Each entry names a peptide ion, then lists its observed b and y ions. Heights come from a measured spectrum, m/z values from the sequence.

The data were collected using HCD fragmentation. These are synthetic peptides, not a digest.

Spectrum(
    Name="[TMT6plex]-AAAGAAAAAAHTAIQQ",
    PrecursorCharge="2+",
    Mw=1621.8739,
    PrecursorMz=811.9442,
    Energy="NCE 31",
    msms=[(147.08, 5, "y1"), (275.14, 4, "y2"), (301.21, 6, "b1"), (372.24, 6, "b2"), (443.28, 4, "b3"), (532.30, 51, "b11++"), (560.30, 6, "y5"), (571.34, 10, "b5"), (582.82, 100, "b12++"), (618.34, 92, "b13++"), (642.38, 12, "b6"), (674.88, 73, "b14++"), (697.36, 7, "y6"), (713.41, 13, "b7"), (738.91, 46, "b15++"), (784.45, 18, "b8"), (855.49, 28, "b9"), (926.53, 50, "b10"), (1063.58, 5, "b11")]
)

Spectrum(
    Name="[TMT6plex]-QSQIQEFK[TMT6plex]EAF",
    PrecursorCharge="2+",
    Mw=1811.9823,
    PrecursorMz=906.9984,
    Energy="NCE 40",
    msms=[(166.09, 3, "y1"), (358.23, 83, "b1"), (445.26, 49, "b2"), (573.32, 100, "b3"), (686.40, 41, "b4"), (723.42, 29, "y4"), (724.42, 26, "b8++"), (788.94, 20, "b9++"), (814.46, 39, "b5"), (824.46, 8, "b10++"), (870.49, 26, "y5"), (943.50, 42, "b6"), (999.53, 15, "y6"), (1090.57, 24, "b7"), (1127.59, 15, "y7"), (1240.68, 8, "y8"), (1455.77, 7, "y10")]
)

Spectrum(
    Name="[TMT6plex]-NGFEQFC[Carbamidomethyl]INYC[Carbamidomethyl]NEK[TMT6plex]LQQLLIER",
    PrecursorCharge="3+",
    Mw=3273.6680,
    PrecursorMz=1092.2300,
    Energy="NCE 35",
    msms=[(175.12, 95, "y1"), (304.16, 29, "y2"), (344.21, 43, "b1"), (401.23, 28, "b2"), (417.25, 33, "y3"), (530.33, 31, "y4"), (548.30, 51, "b3"), (643.41, 27, "y5"), (677.35, 63, "b4"), (685.44, 28, "y9++"), (771.47, 23, "y6"), (805.40, 100, "b5"), (806.98, 18, "y11++"), (887.00, 21, "y12++"), (899.53, 34, "y7"), (952.47, 51, "b6"), (968.53, 20, "y13++"), (1012.61, 32, "y8"), (1025.55, 24, "y14++"), (1112.50, 56, "b7"), (1132.04, 16, "b14++"), (1162.11, 15, "y16++"), (1188.58, 16, "b15++"), (1225.59, 25, "b8"), (1235.64, 21, "y17++"), (1252.61, 13, "b16++"), (1299.67, 12, "y18++"), (1316.64, 16, "b17++"), (1339.63, 33, "b9"), (1364.19, 11, "y19++"), (1369.87, 12, "y9"), (1466.24, 13, "y21++"), (1502.69, 13, "b10"), (1550.79, 35, "b21++"), (1772.99, 12, "y12")]
)

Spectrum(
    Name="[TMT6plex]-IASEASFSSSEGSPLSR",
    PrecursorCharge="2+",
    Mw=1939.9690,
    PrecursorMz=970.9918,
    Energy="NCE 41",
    msms=[(175.12, 67, "y1"), (262.15, 16, "y2"), (343.25, 100, "b1"), (375.24, 3, "y3"), (414.29, 59, "b2"), (472.29, 41, "y4"), (501.32, 36, "b3"), (559.32, 9, "y5"), (616.34, 55, "y6"), (630.37, 56, "b4"), (701.40, 37, "b5"), (745.38, 7, "y7"), (788.44, 34, "b6"), (832.42, 8, "y8"), (919.45, 8, "y9"), (935.50, 9, "b7"), (1006.48, 10, "y10"), (1022.54, 8, "b8"), (1109.57, 3, "b9"), (1153.55, 6, "y11"), (1196.60, 2, "b10"), (1240.58, 8, "y12"), (1311.62, 12, "y13"), (1325.64, 2, "b11"), (1382.66, 2, "b12"), (1440.66, 4, "y14"), (1469.70, 2, "b13"), (1527.69, 6, "y15"), (1598.73, 10, "y16"), (1766.86, 3, "b16")]
)

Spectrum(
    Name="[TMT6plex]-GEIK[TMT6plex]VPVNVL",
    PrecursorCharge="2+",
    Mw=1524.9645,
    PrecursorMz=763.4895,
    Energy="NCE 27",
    msms=[(231.17, 1, "y2"), (287.19, 1, "b1"), (345.21, 2, "y3"), (416.23, 8, "b2"), (493.33, 33, "b5++"), (529.32, 5, "b3"), (541.33, 17, "y5"), (541.85, 3, "b6++"), (591.39, 37, "b7++"), (640.40, 4, "y6"), (648.41, 54, "b8++"), (697.94, 100, "b9++"), (886.58, 5, "b4"), (985.64, 16, "b5"), (997.66, 2, "y7"), (1110.74, 3, "y8"), (1181.77, 2, "b7")]
)

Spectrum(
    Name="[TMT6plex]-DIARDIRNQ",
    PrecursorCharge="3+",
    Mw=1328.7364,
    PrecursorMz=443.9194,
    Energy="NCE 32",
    msms=[(343.21, 16, "b4++"), (345.20, 66, "b1"), (400.73, 66, "b5++"), (417.22, 40, "y3"), (436.74, 6, "y7++"), (457.27, 17, "b6++"), (458.28, 53, "b2"), (493.28, 100, "y8++"), (529.32, 32, "b3"), (530.30, 51, "y4"), (645.33, 49, "y5")]
)